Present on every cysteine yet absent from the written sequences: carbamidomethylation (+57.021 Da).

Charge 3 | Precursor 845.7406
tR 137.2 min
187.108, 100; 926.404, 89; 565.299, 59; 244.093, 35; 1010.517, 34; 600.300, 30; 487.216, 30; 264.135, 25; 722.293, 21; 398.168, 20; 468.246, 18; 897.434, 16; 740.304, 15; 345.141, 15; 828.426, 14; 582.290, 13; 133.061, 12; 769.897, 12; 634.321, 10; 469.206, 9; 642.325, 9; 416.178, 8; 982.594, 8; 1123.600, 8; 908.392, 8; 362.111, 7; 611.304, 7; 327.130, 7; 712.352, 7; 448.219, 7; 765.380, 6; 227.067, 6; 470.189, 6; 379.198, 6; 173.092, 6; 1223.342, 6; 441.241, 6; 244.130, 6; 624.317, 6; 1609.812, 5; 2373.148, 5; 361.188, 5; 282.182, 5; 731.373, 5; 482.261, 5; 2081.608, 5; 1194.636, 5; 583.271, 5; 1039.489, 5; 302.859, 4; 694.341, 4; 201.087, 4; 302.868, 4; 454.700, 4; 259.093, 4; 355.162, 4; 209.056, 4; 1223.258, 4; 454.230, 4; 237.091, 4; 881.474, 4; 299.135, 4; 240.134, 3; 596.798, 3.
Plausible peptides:
1. DQTAALPLAAEETANLPPS[Phospho]PPPSPA	confident, 98%
Modifications: phosphorylation on S19
Theoretical neutral mass: 2534.1942 Da
Explained intensity: 68%
Cleavages seen: 11 of 24
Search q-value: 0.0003
Protein match: Microtubule-associated protein 2 (MAP2, P11137)
Termini: one end was not made by the enzyme
Order not fixed by the main ion series: D1-Q2, P7-A9, A10-N15, P17-S19, P21-S23, P24-A25
Fragment annotation:
187.108,y2
926.404,y9
565.299,y6
244.093,b2
600.300,b6
487.216,b5
398.168,b4-H2O
468.246,y5
345.141,b3
828.426,y9-H3PO4
582.290,b6-H2O
634.321,y7-H3PO4
469.206,b5-H2O
416.178,b4
908.392,y9-H2O
362.111,int(PPS[Phospho])
611.304,int(PLAAEE)
327.130,b3-H2O
227.067,b2-NH3
470.189,b5-NH3
379.198,int(PPPS)
173.092,int(TA)
244.130,int(TAA)
1609.812,b16
282.182,int(ALP)
731.373,y8-H3PO4
482.261,int(PLAAE)
583.271,b6-NH3
1039.489,y10
201.087,int(AE)
259.093,int(EE)
881.474,b9

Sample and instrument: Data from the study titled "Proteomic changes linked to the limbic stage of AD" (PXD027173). The sample was obtained from Homo sapiens. The sample: material: brain tissue, entorhinal cortex; clinical group: Alzheimer's disease (Braak stage III-IV); extract: Fe(III)-IMAC phosphopeptide enrichment. The enzyme used for digestion was trypsin. The instrument in this experiment was Q Exactive HF; ions were fragmented by HCD.